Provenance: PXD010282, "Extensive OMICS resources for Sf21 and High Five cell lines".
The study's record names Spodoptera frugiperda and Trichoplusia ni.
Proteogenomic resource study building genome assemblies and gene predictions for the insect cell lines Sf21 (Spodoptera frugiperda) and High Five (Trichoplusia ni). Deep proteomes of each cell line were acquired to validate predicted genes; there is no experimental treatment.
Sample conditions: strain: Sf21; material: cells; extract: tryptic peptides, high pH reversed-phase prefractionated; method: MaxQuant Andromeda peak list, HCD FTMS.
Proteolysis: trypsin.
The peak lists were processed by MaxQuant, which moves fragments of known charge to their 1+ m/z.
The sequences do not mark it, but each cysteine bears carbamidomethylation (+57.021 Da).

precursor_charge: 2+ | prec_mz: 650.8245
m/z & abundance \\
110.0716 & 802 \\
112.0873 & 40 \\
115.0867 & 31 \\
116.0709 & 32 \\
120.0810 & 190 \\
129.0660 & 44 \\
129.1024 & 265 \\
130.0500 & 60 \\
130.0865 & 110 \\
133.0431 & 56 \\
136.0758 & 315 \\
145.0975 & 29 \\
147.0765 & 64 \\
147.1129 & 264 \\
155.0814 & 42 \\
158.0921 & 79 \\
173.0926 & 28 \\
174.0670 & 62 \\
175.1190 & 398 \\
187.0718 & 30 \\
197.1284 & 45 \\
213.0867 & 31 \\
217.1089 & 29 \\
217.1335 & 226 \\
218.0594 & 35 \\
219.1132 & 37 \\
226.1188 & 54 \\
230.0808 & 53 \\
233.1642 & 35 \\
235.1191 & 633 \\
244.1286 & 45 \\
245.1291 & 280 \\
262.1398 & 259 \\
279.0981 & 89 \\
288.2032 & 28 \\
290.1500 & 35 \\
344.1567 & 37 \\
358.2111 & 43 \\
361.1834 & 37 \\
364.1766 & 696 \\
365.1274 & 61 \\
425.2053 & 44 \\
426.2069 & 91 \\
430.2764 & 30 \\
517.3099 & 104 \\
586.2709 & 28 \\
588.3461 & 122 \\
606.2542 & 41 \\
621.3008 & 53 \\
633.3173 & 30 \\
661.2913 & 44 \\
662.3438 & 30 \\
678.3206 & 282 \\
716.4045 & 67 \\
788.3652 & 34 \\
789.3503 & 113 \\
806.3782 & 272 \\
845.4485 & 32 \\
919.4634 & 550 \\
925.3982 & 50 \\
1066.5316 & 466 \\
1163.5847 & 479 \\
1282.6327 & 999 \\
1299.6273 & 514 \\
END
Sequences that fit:
- HPFIQGPYGER | firm
Formula: C60H85N17O16; Bond coverage: 8 of 10; Measured neutral mass: 1299.634 Da; Order taken from the database: P7-Y8, G9-E10
Fragment annotation:
ion	m/z
y1	175.12
y3	361.18
y5	621.30
y6	678.32
y7	806.38
y8	919.46
y9	1066.53
y10	1163.58
b2	235.12
y1-17	158.09
y3-17	344.16
y6-17	661.29
y7-18	788.37
y7-17	789.35
b2-18	217.11
b3-18	364.18
b6-18	662.34
GP internal	155.08
GE internal	187.07
PF-28 internal	217.13
PF internal	245.13
PFI internal	358.21
imm H	110.07
imm R-17	112.09
imm F	120.08
imm Y	136.08